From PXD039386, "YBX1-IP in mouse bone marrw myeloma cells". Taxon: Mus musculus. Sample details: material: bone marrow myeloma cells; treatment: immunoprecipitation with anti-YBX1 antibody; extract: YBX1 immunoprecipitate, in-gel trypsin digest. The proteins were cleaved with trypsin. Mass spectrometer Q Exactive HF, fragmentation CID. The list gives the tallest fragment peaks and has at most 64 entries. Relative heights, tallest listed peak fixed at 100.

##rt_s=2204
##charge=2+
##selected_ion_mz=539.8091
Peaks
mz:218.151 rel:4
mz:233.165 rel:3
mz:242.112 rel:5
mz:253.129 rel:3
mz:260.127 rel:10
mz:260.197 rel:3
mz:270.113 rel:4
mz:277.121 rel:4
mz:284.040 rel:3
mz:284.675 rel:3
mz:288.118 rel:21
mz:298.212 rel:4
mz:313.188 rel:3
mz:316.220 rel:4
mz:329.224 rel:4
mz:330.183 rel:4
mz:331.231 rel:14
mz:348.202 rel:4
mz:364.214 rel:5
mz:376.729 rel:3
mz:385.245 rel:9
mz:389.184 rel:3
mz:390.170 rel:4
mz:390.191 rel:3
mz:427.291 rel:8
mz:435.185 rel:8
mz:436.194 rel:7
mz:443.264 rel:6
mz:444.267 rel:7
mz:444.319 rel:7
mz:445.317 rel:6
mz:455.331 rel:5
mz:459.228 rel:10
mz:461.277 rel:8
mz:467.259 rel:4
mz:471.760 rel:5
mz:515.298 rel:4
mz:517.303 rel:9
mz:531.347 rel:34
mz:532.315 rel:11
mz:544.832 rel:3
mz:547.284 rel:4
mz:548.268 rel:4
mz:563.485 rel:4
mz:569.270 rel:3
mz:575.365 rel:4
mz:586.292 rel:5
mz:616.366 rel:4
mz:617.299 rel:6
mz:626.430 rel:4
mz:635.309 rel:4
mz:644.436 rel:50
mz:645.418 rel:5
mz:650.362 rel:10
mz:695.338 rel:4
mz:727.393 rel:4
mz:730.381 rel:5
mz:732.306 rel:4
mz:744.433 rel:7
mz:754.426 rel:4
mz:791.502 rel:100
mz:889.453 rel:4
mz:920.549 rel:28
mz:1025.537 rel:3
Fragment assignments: 218.151 y2 | 331.231 y3 | 444.319 y4 | 531.347 y5 | 644.436 y6 | 791.502 y7 | 920.549 y8 | 288.118 b2 | 435.185 b3 | 548.268 b4 | 635.309 b5 | 427.291 y4-NH3 | 626.430 y6-H2O | 270.113 b2-H2O | 617.299 b5-H2O | 730.381 b6-H2O | 260.127 a2 | 298.212 int(LLA) | 385.245 int(SLLA) | 461.277 int(FLSL)
What it could be:
* (+57.02)-TEFLSLLAK [fairly confident]
Mods: carbamidomethylation on the N-terminus
Molecular formula: C50H83N11O15
Monoisotopic mass: 1077.6070 Da
Mass error: -3.1 ppm
Intensity explained: 61%
Protein: Unconventional myosin-Ie (Myo1e, E9Q634)
Neutral mass: 1077.604 Da
Order not shown by the fragments: A8-K9